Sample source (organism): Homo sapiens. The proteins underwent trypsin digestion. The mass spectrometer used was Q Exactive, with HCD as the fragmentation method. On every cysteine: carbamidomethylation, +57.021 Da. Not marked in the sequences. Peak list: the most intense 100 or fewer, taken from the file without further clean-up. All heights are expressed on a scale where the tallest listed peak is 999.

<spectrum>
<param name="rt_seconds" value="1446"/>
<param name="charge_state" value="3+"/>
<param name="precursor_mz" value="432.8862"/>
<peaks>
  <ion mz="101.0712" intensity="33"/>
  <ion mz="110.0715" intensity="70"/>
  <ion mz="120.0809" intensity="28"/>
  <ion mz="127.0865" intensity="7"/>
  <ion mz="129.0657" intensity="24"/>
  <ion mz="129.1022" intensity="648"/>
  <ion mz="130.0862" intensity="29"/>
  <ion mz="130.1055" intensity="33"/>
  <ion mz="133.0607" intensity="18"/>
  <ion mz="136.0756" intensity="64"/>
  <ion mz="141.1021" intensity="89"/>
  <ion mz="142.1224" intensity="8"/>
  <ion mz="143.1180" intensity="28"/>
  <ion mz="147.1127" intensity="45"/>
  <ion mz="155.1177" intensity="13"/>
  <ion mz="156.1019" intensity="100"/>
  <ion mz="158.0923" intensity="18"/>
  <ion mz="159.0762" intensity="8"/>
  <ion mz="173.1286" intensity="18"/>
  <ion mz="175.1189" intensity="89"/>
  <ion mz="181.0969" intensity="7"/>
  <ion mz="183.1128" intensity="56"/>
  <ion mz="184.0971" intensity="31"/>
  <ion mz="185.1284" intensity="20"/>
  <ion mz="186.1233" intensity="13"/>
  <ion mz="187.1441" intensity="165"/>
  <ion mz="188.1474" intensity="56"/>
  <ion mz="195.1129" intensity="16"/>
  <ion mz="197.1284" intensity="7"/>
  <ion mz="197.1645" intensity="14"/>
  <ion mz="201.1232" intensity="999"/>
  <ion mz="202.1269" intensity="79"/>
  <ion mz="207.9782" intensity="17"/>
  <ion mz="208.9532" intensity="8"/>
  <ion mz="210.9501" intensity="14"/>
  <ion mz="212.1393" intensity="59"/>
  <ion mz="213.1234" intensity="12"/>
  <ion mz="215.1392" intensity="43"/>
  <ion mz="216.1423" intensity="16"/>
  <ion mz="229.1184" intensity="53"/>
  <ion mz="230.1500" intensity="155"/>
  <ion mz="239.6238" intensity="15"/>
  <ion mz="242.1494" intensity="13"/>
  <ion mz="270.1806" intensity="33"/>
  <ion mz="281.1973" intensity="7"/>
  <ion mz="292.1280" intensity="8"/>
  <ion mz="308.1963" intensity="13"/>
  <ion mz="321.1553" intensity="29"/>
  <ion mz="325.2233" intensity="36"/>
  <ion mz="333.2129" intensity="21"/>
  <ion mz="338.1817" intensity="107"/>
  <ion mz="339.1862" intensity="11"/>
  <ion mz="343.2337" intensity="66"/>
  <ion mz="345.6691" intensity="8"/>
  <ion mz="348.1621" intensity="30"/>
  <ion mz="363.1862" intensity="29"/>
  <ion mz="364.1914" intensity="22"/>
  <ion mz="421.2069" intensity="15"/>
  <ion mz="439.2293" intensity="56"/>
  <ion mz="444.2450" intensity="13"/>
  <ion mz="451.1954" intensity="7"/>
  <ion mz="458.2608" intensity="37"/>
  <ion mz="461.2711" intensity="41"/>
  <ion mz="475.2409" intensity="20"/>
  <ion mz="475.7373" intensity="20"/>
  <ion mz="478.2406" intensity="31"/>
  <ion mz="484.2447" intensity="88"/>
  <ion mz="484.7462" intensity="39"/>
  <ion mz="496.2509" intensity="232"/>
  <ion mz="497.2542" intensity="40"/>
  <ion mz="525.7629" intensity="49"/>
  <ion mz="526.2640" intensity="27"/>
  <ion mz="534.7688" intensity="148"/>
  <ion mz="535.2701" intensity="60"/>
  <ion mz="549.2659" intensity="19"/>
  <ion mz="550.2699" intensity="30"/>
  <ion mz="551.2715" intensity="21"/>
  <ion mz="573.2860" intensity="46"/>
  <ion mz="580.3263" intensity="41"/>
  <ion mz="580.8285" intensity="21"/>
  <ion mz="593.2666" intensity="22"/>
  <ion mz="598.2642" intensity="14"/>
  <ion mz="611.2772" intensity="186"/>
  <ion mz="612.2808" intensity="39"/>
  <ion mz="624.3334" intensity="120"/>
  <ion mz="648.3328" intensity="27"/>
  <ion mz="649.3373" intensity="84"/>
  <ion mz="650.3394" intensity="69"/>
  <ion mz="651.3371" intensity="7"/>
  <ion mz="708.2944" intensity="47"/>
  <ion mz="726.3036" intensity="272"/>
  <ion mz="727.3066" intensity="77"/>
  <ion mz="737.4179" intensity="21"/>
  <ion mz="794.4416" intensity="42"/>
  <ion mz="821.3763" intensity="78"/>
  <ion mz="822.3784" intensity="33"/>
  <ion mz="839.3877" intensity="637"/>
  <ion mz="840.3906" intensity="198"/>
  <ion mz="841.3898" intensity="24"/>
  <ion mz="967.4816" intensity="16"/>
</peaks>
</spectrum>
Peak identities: 175.1189 = y1, 338.1817 = y2, 439.2293 = y3, 496.2509 = y4, 611.2772 = y5, 726.3036 = y6, 839.3877 = y7, 967.4816 = y8, 484.2447 = y8++, 534.7688 = y9++, 229.1184 = b2, 458.2608 = b4, 158.0923 = y1-NH3, 321.1553 = y2-NH3, 478.2406 = y4-H2O, 239.6238 = y4-H2O++, 593.2666 = y5-H2O, 708.2944 = y6-H2O, 821.3763 = y7-H2O, 475.2409 = y8-H2O++, 525.7629 = y9-H2O++, 201.1232 = a2, 159.0762 = int GT, 187.1441 = int IT-CO, 197.1284 = int IT-H2O, 212.1393 = int TK-H2O, 215.1392 = int IT, 230.1500 = int TK, 325.2233 = int ITK-H2O, 343.2337 = int ITK, 136.0756 = Y immonium, 188.1474 = int IT-CO isotope, 202.1269 = a2 isotope, 216.1423 = int IT isotope, 339.1862 = y2 isotope, 484.7462 = y8++ isotope, 497.2542 = y4 isotope, 526.2640 = y9-H2O++ isotope, 535.2701 = y9++ isotope, 612.2808 = y5 isotope, 727.3066 = y6 isotope, 822.3784 = y7-H2O isotope, 840.3906 = y7 isotope, 841.3898 = y7 2nd isotope
Best candidate: DITKLDDGTYR (99%)
Mass error: +0.8 ppm
Protein: Titin (TTN, Q8WZ42)
Protein's organism: Homo sapiens
Order not shown by the fragments: D1-I2